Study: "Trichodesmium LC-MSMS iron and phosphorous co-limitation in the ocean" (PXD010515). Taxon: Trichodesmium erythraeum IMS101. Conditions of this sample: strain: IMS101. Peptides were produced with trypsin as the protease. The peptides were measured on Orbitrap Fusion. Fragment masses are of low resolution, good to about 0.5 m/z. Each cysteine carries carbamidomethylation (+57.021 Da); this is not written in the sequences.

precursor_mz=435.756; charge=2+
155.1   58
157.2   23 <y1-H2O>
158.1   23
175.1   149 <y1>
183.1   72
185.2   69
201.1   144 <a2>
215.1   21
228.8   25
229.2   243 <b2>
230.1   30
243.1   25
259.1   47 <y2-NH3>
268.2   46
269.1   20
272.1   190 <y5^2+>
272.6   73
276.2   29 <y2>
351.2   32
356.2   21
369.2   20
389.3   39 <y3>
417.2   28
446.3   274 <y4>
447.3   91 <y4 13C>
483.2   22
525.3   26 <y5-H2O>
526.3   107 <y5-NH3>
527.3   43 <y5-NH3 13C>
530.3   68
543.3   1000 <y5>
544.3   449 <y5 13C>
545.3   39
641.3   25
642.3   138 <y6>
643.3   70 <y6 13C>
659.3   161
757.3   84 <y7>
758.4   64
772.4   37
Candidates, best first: {"LDVPGITR": 0.99}
Modifications: none; Chemical formula: C38H67N11O12; Calculated monoisotopic mass: 869.4971 Da; Bond coverage: 7 of 7; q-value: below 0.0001; Source protein: Small ribosomal subunit protein bS16 (rpsP, Q111T6); Residues: 48-55; Taxon: Trichodesmium erythraeum; Precursor neutral mass: 869.497 Da; Order taken from the database: none